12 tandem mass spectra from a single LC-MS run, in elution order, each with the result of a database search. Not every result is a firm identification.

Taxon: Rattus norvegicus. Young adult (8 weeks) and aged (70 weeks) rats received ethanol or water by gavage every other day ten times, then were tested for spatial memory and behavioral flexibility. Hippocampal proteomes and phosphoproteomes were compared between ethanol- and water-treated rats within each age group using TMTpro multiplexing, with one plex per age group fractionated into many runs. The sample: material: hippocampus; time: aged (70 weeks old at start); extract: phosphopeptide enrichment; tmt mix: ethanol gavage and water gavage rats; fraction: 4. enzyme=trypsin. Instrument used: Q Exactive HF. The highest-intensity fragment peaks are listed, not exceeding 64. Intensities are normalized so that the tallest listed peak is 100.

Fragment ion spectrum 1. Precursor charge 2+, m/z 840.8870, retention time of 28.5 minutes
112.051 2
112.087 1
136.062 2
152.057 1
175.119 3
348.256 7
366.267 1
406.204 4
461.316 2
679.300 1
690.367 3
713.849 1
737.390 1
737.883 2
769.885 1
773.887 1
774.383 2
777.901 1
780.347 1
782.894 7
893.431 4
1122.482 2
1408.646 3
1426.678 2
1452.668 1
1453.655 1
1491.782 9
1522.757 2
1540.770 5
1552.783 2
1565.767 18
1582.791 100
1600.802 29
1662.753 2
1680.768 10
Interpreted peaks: {"175.119": "y1", "406.204": "y4", "679.300": "y7", "780.347": "y8", "893.431": "y9", "461.316": "b1", "1122.482": "y11-H3PO4", "690.367": "b3-H3PO4", "1680.768": "parent", "112.087": "R-NH3 immonium"}
Possible identities:
1) [+304.2071]-RC[+57.0215]S[+79.9663]LTGSEGSSR - high
Share of listed intensity explained: 13% | Backbone bonds with an ion: 6 of 11 | From protein: G protein-coupled receptor 162 (Gpr162, D4AAS1) | Observed mass: 1679.759 Da

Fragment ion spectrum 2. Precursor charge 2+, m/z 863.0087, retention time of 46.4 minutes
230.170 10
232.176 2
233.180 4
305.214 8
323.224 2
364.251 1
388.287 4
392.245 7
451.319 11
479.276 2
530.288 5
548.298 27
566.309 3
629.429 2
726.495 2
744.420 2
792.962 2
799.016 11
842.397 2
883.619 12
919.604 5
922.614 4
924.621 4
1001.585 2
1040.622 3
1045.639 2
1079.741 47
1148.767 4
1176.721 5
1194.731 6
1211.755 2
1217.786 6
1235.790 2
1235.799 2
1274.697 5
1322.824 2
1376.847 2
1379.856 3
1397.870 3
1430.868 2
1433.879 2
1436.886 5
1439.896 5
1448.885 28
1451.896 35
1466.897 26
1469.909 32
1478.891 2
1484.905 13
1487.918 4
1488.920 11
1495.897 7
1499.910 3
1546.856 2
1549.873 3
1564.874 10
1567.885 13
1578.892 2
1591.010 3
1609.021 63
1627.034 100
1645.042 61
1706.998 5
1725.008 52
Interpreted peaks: {"451.319": "y1", "883.619": "y2", "1079.741": "y4", "392.245": "b1", "479.276": "b2", "842.397": "b5", "1274.697": "b6", "1148.767": "y5-H3PO4", "1235.799": "y6-H3PO4", "548.298": "b3-H3PO4", "744.420": "b5-H3PO4", "1176.721": "b6-H3PO4", "364.251": "a1", "1725.008": "parent", "305.214": "cleaved tag"}
Possible identities:
1) [+304.2071]-SSS[+79.9663]PVK[+304.2071]K[+304.2071] - very high
Share of listed intensity explained: 26% | Backbone bonds with an ion: 5 of 6 | Observed mass: 1724.003 Da

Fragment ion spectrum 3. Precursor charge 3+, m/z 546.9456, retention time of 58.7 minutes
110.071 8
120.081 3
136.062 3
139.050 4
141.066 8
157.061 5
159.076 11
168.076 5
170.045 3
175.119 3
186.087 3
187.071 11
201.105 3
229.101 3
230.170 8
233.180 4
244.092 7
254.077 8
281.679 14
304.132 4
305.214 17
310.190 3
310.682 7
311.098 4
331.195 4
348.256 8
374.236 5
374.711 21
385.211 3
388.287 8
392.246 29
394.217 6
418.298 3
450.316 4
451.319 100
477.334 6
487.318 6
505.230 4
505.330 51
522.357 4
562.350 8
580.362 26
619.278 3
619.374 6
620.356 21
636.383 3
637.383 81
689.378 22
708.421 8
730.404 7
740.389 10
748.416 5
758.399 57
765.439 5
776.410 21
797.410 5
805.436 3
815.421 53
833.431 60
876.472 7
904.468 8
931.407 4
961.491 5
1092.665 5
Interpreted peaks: {"451.319": "y1", "580.362": "y2", "637.383": "y3", "708.421": "y4", "765.439": "y5", "392.246": "b1", "505.330": "b2", "620.356": "b3", "931.407": "b6", "562.350": "y2-H2O", "281.679": "y2-H2O++", "619.374": "y3-H2O", "310.190": "y3-H2O++", "310.682": "y3-NH3++", "748.416": "y5-NH3", "374.711": "y5-NH3++", "487.318": "b2-H2O", "689.378": "b4-H3PO4", "776.410": "b5-H3PO4", "833.431": "b6-H3PO4", "904.468": "b7-H3PO4", "961.491": "b8-H3PO4", "477.334": "a2", "159.076": "internal GE-CO", "186.087": "internal GAG", "187.071": "internal GE", "305.214": "cleaved tag"}
Possible identities:
1) [+304.2071]-SLDS[+79.9663]SGAGEK[+304.2071] - high
2) [+304.2071]-SLDSS[+79.9663]GAGEK[+304.2071] - very low
Share of listed intensity explained: 66% | Backbone bonds with an ion: 8 of 9 | From protein: Bcl2-like 13 (Bcl2l13, A0A8I6ABQ2) | Observed mass: 1637.815 Da

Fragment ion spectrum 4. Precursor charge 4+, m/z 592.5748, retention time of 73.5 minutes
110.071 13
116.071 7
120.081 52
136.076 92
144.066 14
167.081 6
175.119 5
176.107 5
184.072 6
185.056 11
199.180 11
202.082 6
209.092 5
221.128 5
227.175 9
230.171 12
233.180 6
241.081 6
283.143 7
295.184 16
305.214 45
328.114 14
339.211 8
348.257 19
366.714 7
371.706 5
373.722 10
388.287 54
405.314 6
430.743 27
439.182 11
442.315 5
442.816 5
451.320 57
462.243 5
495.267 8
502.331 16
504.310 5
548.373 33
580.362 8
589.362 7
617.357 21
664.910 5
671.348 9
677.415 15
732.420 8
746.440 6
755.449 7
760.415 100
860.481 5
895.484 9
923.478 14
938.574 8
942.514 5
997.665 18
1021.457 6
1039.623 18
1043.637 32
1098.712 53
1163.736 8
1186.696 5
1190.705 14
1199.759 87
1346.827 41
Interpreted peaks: {"451.320": "y1", "442.315": "y2++", "997.665": "y3", "1098.712": "y4", "1199.759": "y5", "1346.827": "y6", "755.449": "y7++", "144.066": "b1", "1021.457": "b5", "664.910": "y6-H2O++", "746.440": "y7-H2O++", "241.081": "b2-H2O", "328.114": "b3-H3PO4", "760.415": "b4-H3PO4", "923.478": "b5-H3PO4", "462.243": "b5-H3PO4++", "116.071": "a1", "120.081": "F immonium", "136.076": "Y immonium", "305.214": "cleaved tag", "442.816": "y2++ 13C"}
Possible identities:
1) [+42.0106]-TDS[+79.9663]K[+304.2071]YFTTNK[+304.2071]K[+304.2071] - high
2) [+42.0106]-T[+79.9663]DSK[+304.2071]YFTTNK[+304.2071]K[+304.2071] - very low
Share of listed intensity explained: 56% | Backbone bonds with an ion: 8 of 10 | From protein: AP-2 complex subunit beta (Ap2b1, P62944) | Observed mass: 2366.270 Da

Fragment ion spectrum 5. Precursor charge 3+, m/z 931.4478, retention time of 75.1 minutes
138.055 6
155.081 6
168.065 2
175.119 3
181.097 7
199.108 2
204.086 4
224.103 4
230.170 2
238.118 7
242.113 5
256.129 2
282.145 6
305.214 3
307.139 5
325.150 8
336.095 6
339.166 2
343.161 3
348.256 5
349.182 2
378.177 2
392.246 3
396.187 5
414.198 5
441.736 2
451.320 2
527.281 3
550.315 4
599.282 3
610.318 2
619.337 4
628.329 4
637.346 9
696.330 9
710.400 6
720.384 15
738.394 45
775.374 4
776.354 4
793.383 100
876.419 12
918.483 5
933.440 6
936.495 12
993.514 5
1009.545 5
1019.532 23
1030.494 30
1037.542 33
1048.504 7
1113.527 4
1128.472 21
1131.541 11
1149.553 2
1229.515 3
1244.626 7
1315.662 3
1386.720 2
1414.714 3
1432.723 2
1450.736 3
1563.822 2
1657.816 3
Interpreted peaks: {"175.119": "y1", "349.182": "y3", "599.282": "y5", "696.330": "y6", "793.383": "y7", "1128.472": "y10", "1229.515": "y11", "392.246": "b1", "550.315": "b3", "637.346": "b4", "738.394": "b5", "936.495": "b7", "1037.542": "b8", "1450.736": "b13", "1563.822": "b14", "775.374": "y7-H2O", "776.354": "y7-NH3", "876.419": "y8-H3PO4", "933.440": "y9-H3PO4", "1030.494": "y10-H3PO4", "1131.541": "y11-H3PO4", "1244.626": "y12-H3PO4", "1315.662": "y13-H3PO4", "1657.816": "y17-H3PO4", "619.337": "b4-H2O", "720.384": "b5-H2O", "918.483": "b7-H2O", "1019.532": "b8-H2O", "1432.723": "b13-H2O", "710.400": "a5", "1009.545": "a8", "155.081": "internal PG", "181.097": "internal TP-H2O", "199.108": "internal TP", "224.103": "internal PGS-H2O", "238.118": "internal TPG-H2O", "242.113": "internal PGS", "256.129": "internal TPG", "282.145": "internal PPS", "336.095": "internal PGT[+79.9663]", "343.161": "internal TPGS", "414.198": "internal PGSTA", "527.281": "internal PGSTAI", "305.214": "cleaved tag"}
Possible identities:
1) [+304.2071]-SGTSTPTTPGSTAITPGT[+79.9663]PPSYSSR - very high
Share of listed intensity explained: 86% | Backbone bonds with an ion: 14 of 24 | From protein: Microtubule-associated protein 2 (Map2, P15146) | Observed mass: 2791.322 Da

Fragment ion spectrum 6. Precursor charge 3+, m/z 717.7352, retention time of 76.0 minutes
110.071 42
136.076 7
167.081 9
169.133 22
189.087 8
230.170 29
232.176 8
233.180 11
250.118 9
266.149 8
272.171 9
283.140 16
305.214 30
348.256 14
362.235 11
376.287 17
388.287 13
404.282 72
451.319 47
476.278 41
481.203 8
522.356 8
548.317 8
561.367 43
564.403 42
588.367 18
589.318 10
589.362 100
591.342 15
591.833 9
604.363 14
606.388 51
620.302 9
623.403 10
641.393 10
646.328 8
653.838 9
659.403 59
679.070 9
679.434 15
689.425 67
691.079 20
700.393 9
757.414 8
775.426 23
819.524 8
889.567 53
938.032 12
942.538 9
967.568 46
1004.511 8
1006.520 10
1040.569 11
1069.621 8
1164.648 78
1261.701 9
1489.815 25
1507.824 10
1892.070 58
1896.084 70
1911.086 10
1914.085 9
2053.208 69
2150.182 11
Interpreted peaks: {"451.319": "y1", "564.403": "y2", "679.434": "y3", "889.567": "y5", "967.568": "b3", "548.317": "b4++", "1164.648": "b5-H3PO4", "1261.701": "b6-H3PO4", "1489.815": "b8-H3PO4", "305.214": "cleaved tag"}
Possible identities:
1) [+304.2071]-K[+304.2071]DDQS[+79.9663]PLDIK[+304.2071] - very high
Share of listed intensity explained: 23% | Backbone bonds with an ion: 6 of 9 | From protein: Microtubule-associated protein 2 (Map2, P15146) | Observed mass: 2150.184 Da

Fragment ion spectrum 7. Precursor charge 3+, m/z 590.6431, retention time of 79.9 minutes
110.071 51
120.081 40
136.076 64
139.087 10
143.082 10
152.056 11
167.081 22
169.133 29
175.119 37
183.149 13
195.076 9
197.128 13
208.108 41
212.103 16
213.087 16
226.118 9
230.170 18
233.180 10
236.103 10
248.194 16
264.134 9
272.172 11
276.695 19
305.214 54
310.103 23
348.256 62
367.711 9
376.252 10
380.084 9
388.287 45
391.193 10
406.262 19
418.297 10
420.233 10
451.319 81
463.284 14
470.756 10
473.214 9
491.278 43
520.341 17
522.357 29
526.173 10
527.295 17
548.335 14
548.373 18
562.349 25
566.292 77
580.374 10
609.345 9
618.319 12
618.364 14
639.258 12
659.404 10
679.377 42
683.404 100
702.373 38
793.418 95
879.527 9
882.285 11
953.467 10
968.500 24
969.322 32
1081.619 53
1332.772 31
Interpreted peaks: {"451.319": "y1", "618.319": "y2", "391.193": "y3++", "406.262": "b1", "566.292": "b2", "679.377": "b3", "793.418": "b4", "520.341": "y2-H3PO4", "683.404": "y3-H3PO4", "879.527": "y5-H3PO4", "136.076": "Y immonium", "305.214": "cleaved tag"}
Possible identities:
1) [+304.2071]-TC[+57.0215]INPVYS[+79.9663]K[+304.2071] - very high
Share of listed intensity explained: 36% | Backbone bonds with an ion: 7 of 8 | Observed mass: 1768.907 Da

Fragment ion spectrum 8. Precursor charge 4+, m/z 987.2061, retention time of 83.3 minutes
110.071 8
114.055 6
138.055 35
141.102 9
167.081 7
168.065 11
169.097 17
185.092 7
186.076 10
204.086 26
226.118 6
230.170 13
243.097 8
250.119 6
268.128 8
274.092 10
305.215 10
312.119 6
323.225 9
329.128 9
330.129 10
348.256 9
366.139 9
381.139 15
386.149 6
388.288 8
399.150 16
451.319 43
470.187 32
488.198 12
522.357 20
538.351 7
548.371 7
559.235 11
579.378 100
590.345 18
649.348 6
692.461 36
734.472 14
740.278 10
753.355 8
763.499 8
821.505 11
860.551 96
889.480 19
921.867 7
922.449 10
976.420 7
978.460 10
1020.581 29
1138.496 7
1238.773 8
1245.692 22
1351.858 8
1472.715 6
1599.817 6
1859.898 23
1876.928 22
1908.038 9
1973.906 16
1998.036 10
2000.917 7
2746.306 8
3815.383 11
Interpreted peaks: {"451.319": "y1", "522.357": "y2", "579.378": "y3", "692.461": "y4", "763.499": "y5", "860.551": "y6", "1020.581": "y7", "1245.692": "y10", "114.055": "b1", "243.097": "b2", "330.129": "b3", "488.198": "b5", "559.235": "b6", "1599.817": "y16-H2O", "1998.036": "y20-H2O", "312.119": "b3-H2O", "399.150": "b4-H2O", "470.187": "b5-H2O", "141.102": "internal PA-CO", "167.081": "internal PS-H2O", "169.097": "internal PA", "185.092": "internal PS", "226.118": "internal PGA", "329.128": "internal AC[+57.0215]P", "386.149": "internal PGAC[+57.0215]", "305.215": "cleaved tag"}
Possible identities:
1) [+42.0106]-AESSAATQS[+79.9663]PSVSSSSSGAEPSTLGGGGGSPGAC[+57.0215]PALGAK[+304.2071] - low
2) [+42.0106]-AESSAATQSPSVSSSSSGAEPSTLGGGGGS[+79.9663]PGAC[+57.0215]PALGAK[+304.2071] - very low
3) [+42.0106]-AESSAAT[+79.9663]QSPSVSSSSSGAEPSTLGGGGGSPGAC[+57.0215]PALGAK[+304.2071] - very low
Observed mass: 3944.795 Da

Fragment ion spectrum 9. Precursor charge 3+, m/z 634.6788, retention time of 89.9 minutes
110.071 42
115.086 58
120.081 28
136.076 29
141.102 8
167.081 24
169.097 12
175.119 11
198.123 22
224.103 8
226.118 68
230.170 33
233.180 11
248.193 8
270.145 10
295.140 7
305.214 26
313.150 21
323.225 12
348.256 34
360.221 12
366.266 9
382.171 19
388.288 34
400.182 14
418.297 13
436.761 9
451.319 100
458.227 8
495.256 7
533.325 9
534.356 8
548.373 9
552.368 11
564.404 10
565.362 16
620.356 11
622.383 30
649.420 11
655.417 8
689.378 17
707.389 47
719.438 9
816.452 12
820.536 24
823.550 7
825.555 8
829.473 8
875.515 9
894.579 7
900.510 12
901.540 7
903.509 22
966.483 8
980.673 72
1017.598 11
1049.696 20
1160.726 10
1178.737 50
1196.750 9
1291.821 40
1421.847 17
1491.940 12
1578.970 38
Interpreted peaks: {"451.319": "y1", "565.362": "y2", "622.383": "y3", "719.438": "y4", "360.221": "y4++", "418.297": "b1", "533.325": "b2", "620.356": "b3", "707.389": "b4", "903.509": "b6", "901.540": "y6-H3PO4", "689.378": "b4-H2O", "875.515": "a6", "305.214": "cleaved tag"}
Possible identities:
1) [+304.2071]-LDSSPVLS[+79.9663]PGNK[+304.2071] - very high
Share of listed intensity explained: 25% | Backbone bonds with an ion: 9 of 11 | From protein: Misshapen-like kinase 1 (Mink1, F1LP90) | Observed mass: 1901.015 Da

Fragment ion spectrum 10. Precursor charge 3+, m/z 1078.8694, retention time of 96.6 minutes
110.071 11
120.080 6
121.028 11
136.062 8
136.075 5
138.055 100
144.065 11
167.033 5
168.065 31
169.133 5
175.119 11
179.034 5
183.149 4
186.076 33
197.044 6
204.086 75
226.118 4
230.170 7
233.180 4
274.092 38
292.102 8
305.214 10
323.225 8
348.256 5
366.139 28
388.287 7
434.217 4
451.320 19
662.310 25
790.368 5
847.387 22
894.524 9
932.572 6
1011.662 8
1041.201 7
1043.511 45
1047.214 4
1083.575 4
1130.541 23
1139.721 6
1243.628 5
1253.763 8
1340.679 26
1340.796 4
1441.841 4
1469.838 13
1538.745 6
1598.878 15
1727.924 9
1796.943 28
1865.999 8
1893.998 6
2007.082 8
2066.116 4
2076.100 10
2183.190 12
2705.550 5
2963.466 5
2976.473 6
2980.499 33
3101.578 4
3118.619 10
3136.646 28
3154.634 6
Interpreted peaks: {"175.119": "y1", "434.217": "y4", "662.310": "y6", "790.368": "y7", "847.387": "y8", "1043.511": "y10", "1130.541": "y11", "1243.628": "y12", "1340.679": "y13", "1011.662": "b7", "1139.721": "b8", "1253.763": "b9", "1340.796": "b10", "1469.838": "b11", "1598.878": "b12", "1727.924": "b13", "1538.745": "y15-H3PO4", "1796.943": "b14-H3PO4", "1893.998": "b15-H3PO4", "2007.082": "b16-H3PO4", "1441.841": "a11", "305.214": "cleaved tag"}
Possible identities:
1) [+304.2071]-GRIPIVAQNSEEES[+79.9663]PLSPVGQPMGMAR - very high
Share of listed intensity explained: 32% | Backbone bonds with an ion: 16 of 26 | From protein: Piccolo (presynaptic cytomatrix protein) (Pclo, F1M7V4) | Observed mass: 3233.586 Da

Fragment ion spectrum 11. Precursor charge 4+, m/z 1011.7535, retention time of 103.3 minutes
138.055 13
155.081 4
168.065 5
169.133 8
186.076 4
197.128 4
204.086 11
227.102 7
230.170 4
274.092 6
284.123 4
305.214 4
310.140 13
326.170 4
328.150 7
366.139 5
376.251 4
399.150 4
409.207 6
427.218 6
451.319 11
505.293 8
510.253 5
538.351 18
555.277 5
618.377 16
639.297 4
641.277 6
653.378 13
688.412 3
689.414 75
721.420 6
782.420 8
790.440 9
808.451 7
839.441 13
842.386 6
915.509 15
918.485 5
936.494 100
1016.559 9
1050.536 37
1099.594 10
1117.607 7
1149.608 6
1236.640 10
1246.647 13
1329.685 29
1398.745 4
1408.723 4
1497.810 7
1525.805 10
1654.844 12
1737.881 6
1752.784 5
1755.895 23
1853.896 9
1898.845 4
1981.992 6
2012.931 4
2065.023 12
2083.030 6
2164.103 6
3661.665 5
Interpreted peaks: {"451.319": "y1", "538.351": "y2", "653.378": "y3", "782.420": "y4", "839.441": "y5", "936.494": "y6", "1050.536": "y7", "1149.608": "y8", "1236.640": "y9", "376.251": "b1", "505.293": "b2", "618.377": "b3", "689.414": "b4", "915.509": "b6", "1016.559": "b7", "1117.607": "b8", "1246.647": "b9", "918.485": "y6-H2O", "1099.594": "b8-H2O", "1329.685": "b10-H3PO4", "1525.805": "b12-H3PO4", "1654.844": "b13-H3PO4", "1755.895": "b14-H3PO4", "1981.992": "b16-H3PO4", "2083.030": "b17-H3PO4", "155.081": "internal PG", "169.133": "internal PV-CO", "197.128": "internal PV", "227.102": "internal PE", "284.123": "internal PGE", "310.140": "internal PET-H2O", "326.170": "internal PVE", "328.150": "internal PET", "399.150": "internal PGED", "427.218": "internal PVET", "555.277": "internal PETVQ", "305.214": "cleaved tag"}
Possible identities:
1) [+304.2071]-AELAPETTET[+79.9663]PVETPETVQATDLSVNPGEDSK[+304.2071] - high
Share of listed intensity explained: 77% | Backbone bonds with an ion: 17 of 31 | From protein: Proline-rich transmembrane protein 2 (Prrt2, D3ZFB6) | Observed mass: 4042.985 Da

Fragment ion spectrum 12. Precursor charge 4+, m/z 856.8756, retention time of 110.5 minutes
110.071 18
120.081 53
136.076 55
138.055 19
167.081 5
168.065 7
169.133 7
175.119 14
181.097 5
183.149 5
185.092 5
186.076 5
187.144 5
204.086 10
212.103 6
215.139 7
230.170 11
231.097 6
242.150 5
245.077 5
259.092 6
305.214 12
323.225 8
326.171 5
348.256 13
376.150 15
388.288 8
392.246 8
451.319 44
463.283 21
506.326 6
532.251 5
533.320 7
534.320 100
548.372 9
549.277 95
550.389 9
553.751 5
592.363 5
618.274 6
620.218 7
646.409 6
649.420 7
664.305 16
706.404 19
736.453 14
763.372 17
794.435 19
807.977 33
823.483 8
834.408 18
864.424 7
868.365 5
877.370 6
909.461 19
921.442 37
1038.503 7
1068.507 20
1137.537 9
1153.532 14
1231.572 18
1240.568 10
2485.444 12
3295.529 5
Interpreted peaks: {"175.119": "y1", "549.277": "y4", "664.305": "y5", "763.372": "y6", "834.408": "y7", "921.442": "y8", "1068.507": "y9", "1231.572": "y10", "392.246": "b1", "463.283": "b2", "534.320": "b3", "794.435": "b5", "909.461": "b6", "1038.503": "b7", "1153.532": "b8", "1240.568": "b9", "532.251": "y4-NH3", "506.326": "a3", "187.144": "internal TL-CO", "212.103": "internal PN", "215.139": "internal TL", "231.097": "internal ET", "242.150": "internal LQ", "245.077": "internal DE", "259.092": "internal EE", "376.150": "internal PYD", "620.218": "internal PYDED", "120.081": "F immonium", "136.076": "Y immonium", "305.214": "cleaved tag"}
Possible identities:
1) [+304.2071]-SAAPYDEDSGS[+79.9663]EEETLQYFSAVDPNYR - moderate
2) [+304.2071]-SAAPYDEDSGSEEET[+79.9663]LQYFSAVDPNYR - very low
3) [+304.2071]-SAAPYDEDS[+79.9663]GSEEETLQYFSAVDPNYR - very low
From protein: Autophagy related 2B (Atg2b, F1MAF8) | Observed mass: 3423.473 Da